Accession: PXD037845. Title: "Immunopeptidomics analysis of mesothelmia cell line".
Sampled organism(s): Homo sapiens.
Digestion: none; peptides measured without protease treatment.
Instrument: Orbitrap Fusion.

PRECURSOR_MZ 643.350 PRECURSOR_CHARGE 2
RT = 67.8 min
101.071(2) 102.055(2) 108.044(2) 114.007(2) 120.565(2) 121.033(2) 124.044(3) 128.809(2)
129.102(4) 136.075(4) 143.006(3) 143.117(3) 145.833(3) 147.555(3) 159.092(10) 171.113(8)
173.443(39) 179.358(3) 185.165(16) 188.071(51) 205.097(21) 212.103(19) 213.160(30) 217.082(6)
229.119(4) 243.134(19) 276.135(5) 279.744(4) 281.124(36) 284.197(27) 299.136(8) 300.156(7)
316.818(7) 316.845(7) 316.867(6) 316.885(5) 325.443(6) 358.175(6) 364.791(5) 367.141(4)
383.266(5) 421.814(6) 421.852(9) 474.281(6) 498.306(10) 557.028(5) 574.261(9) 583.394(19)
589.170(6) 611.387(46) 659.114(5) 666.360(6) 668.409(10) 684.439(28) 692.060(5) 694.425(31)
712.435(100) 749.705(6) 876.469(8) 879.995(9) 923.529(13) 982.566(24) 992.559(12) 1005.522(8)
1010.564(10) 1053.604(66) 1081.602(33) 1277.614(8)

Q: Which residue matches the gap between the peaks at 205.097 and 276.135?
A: Difference 71.038, in line with alanine (A) (residue mass 71.037).

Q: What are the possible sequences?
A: REVIITPNSAW [secure, 99%]

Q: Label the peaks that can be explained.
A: 712.435 is b(6), 1053.604 is a(10), 611.387 is b(5), 281.124 is internal-PNS-18, 1081.602 is b(10), 694.425 is b(6)-18, 684.439 is a(6), 982.566 is a(9), 205.097 is y(1), 583.394 is a(5), 923.529 is b(8), 992.559 is b(9)-18, 159.092 is imm. W, 1010.564 is b(9), 498.306 is b(4), 574.261 is y(5), 299.136 is internal-PNS, 276.135 is y(2), 102.055 is imm. E

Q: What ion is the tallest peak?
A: At m/z 712.435: b(6), corresponding to the first 6 residues (REVIIT), charge 1+.

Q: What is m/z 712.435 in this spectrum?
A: The signal at m/z 712.435 is annotated b(6): the first 6 residues (REVIIT), charge 1+.

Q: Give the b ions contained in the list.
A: b4, b5, b6, b8, b9 and b10.